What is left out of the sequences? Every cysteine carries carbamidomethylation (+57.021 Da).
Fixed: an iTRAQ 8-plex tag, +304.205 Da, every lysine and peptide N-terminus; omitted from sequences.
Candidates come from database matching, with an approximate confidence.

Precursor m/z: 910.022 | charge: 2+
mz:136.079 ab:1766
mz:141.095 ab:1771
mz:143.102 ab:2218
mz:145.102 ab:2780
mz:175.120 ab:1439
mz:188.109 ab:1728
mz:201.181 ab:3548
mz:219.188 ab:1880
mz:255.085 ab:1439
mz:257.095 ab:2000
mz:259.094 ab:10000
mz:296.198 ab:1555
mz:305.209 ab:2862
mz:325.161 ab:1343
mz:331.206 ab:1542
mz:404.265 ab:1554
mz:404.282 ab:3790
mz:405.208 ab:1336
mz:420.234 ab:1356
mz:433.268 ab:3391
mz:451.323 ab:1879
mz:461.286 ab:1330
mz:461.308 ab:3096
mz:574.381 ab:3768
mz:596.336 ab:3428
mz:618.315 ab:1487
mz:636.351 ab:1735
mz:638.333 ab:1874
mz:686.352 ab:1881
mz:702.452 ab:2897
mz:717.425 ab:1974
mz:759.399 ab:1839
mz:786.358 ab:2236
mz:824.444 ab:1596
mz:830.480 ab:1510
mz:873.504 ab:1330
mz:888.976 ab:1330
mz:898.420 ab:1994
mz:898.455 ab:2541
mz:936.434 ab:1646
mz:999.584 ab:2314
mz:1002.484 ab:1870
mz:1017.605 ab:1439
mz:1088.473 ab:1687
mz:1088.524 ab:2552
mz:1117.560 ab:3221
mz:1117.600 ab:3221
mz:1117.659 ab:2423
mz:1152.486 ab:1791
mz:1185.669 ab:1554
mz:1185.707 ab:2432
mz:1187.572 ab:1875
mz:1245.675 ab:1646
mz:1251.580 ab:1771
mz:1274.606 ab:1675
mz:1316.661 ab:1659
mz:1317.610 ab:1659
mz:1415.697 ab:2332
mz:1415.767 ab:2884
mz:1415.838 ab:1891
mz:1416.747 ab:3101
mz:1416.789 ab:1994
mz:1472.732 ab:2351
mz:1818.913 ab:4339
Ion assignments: 175.12: y1 +R | 638.33: y6 | 1117.60: y11 | 1245.68: y12 +Q | 1415.77: y14 +GI | 404.28: b1 +V | 461.31: b2 +G | 574.38: b3 +I | 702.45: b4 +Q
Shortlist:
#1 VGIQPSPVVAAFSSR: high, 90%
Modifications: only the fixed ones
Theoretical neutral mass: 1818.0306 Da
Matched intensity: 17%
Backbone bonds with an ion: 6 of 14
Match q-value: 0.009
Neutral mass: 1818.029 Da
Order not shown by the fragments: P5-V9, A10-S14

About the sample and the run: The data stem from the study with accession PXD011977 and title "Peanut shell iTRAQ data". Sample source (organism): Arachis hypogaea. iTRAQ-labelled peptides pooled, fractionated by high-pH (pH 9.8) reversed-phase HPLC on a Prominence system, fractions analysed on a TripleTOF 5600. The protease used was trypsin. The instrument was TripleTOF 5600.